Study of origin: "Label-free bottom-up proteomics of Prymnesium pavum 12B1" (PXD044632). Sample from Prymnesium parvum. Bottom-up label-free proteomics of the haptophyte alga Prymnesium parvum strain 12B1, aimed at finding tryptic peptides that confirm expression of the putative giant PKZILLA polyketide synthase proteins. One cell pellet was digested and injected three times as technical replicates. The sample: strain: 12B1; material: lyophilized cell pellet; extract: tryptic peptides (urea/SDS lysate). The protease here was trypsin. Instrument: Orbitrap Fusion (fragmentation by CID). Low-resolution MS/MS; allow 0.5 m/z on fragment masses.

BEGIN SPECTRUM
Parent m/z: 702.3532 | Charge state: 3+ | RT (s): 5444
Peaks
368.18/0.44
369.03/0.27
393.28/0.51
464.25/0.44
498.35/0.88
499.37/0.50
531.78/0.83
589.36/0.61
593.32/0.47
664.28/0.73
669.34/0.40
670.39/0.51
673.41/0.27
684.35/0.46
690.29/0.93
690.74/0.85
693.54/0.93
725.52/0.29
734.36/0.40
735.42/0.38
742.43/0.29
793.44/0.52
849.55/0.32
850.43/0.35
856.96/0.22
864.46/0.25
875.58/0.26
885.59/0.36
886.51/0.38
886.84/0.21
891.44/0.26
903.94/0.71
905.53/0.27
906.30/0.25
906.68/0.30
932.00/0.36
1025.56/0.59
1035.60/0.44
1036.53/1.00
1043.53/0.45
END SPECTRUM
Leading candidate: ELIEKFPDAPTAEAEAFAR (confident, 99%)
Modifications: none | Calculated mass: 2104.0477 Da | Bonds covered: 10 of 18 | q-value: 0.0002 | From protein: Transmembrane protein 242 (AB1Y20_002569, A0AB34JBF5) | Protein positions: 52-70 | Observed mass: 2104.038 Da
Ion assignments:
393.28  y3
464.25  y4
531.78  y10++
593.32  y5
664.28  y6
673.41  y13++
742.43  b6-H2O
793.44  y7
856.96  b16++
864.46  y8
875.58  y16++
932.00  y17++
1043.53  b9